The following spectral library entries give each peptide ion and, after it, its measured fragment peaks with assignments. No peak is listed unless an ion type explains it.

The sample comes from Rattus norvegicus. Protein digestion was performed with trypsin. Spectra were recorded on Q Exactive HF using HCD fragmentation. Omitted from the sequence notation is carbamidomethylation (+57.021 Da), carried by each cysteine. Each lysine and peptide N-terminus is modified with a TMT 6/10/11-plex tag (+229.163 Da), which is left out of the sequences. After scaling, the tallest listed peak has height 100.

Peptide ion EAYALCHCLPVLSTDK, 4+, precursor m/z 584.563
110.072	44	imm(H)
136.076	13	imm(Y)
230.171	29	tag ion
376.276	100	y1
491.304	53	y2
537.766	12	b7^2
592.351	25	y3
617.783	64	b8^2
664.353	12	b4
674.324	80	b9^2
679.386	38	y4
772.384	29	b11^2
Conf.: 99%